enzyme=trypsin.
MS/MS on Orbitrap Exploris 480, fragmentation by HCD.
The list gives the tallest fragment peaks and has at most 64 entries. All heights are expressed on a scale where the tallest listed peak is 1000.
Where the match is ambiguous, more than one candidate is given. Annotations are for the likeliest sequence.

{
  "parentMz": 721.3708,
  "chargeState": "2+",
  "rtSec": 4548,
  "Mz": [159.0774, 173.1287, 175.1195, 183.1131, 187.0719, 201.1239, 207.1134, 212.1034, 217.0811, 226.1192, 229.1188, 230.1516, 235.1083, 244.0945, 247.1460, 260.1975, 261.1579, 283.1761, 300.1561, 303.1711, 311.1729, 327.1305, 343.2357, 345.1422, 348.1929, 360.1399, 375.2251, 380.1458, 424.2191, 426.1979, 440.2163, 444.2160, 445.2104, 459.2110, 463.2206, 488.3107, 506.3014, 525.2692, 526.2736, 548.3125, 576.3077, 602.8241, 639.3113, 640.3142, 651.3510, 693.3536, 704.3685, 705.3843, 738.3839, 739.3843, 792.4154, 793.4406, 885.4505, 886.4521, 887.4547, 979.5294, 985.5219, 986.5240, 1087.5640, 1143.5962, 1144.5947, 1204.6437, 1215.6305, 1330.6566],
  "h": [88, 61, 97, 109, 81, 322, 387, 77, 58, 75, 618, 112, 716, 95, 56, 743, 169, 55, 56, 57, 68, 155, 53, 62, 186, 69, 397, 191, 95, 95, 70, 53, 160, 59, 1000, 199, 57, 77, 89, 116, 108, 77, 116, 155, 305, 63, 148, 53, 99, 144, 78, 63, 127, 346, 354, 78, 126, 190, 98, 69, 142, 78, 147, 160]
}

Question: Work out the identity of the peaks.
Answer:
mz,ion
261.1579,y2
424.2191,y3
525.2692,y4
639.3113,y5
738.3839,y6
885.4505,y7
229.1188,b2
300.1561,b3
704.3685,b7
440.2163,b5-H2O
201.1239,a2

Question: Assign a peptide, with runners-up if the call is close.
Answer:
1. IDAGTVFVNTYNK, 99%

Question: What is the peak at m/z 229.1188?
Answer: m/z: 229.1188 | Ion: b2 | Description: the first 2 residues (ID), charge 1+

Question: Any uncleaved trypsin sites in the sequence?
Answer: Missed sites: 0.

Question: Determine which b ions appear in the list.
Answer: b2, b3 and b7.

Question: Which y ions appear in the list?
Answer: y2, y3, y4, y5, y6 and y7.